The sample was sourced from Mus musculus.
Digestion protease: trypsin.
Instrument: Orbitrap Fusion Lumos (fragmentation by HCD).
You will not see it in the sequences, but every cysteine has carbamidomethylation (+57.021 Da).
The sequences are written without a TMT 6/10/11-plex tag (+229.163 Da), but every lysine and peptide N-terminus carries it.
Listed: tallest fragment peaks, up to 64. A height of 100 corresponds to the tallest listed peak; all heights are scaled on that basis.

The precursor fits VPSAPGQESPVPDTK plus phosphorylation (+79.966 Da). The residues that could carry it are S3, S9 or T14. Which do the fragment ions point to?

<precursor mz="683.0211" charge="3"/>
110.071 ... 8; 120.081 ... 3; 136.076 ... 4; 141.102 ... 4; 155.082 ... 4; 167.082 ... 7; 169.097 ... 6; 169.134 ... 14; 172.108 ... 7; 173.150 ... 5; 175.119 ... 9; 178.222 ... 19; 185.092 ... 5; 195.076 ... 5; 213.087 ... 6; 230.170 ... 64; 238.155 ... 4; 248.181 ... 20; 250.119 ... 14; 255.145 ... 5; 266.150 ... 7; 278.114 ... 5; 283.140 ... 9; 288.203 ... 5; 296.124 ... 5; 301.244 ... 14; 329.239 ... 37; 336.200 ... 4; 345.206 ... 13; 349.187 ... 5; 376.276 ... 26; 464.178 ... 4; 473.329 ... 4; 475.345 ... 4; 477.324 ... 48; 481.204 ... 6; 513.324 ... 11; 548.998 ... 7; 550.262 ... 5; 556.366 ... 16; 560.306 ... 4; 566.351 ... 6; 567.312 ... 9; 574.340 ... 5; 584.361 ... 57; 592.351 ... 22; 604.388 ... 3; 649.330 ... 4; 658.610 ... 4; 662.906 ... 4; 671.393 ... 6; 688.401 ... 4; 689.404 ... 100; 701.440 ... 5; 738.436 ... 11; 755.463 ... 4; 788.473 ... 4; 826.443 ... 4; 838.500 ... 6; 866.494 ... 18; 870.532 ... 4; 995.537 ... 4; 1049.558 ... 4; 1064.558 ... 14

Site assignment: S9 (VPSAPGQES[+79.9663]PVPDTK). Ion(s) y2 at 477.324, y3 at 592.351 and y4 at 689.404: match for S9, no match for T14. b4 at 584.361, b6 at 738.436 and b7 at 866.494 can be matched with the modification on S9, but not with it on S3.

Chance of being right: 99%
What each peak is: y1 at 376.276; y2 at 477.324; y3 at 592.351; y4 at 689.404; y4++ at 345.206; y5 at 788.473; b1 at 329.239; b3 at 513.324; b4 at 584.361; b6 at 738.436; b7 at 866.494; b8 at 995.537; y3-H2O at 574.340; y4-H2O at 671.393; y4-H2O++ at 336.200; b4-H2O at 566.351; b9-H3PO4 at 1064.558; a1 at 301.244; a4 at 556.366; a7 at 838.500; internal AP-CO at 141.102; internal PG at 155.082; internal PS-H2O at 167.082; internal AP at 169.097; internal PS at 185.092; internal PD at 213.087; internal PGQ at 283.140; tag ion at 230.170